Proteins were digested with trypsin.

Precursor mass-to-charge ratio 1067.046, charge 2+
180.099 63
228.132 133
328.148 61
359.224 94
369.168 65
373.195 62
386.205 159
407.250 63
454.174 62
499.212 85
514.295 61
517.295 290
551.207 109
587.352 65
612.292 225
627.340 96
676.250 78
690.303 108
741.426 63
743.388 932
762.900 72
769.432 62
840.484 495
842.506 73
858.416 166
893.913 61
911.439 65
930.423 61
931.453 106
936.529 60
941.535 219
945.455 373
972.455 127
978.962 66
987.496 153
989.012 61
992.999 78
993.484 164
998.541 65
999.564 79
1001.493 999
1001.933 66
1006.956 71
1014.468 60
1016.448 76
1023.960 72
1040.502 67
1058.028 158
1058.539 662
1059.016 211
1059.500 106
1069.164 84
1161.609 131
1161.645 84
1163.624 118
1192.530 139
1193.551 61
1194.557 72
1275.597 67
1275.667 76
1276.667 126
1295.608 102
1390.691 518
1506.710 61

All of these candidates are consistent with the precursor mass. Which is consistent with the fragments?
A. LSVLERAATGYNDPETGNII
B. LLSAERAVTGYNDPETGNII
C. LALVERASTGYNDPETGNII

Final answer: B, LLSAERAVTGYNDPETGNII. The counts of b and y ions that match are 12 for A, 14 for B and 12 for C.

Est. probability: 0.99
Peak identities: int. NI (228.13), int. PET (328.15), y3 (359.22), int. PETGN (499.21), b5 (514.30), y5 (517.30), int. PETGNI (612.29), b7 (741.43), y7 (743.39), b8 (840.48), y8 (858.42), b9 (941.54), y18-NH3(2+) (945.46), y9 (972.46), b19-NH3(2+) (993.00), b10 (998.54), b19(2+) (1001.49), prec-H2O(2+) (1058.03), prec-NH3(2+) (1058.54), b11 (1161.61), y11 (1192.53), y12-H2O (1275.60), b12 (1275.67), b13 (1390.69)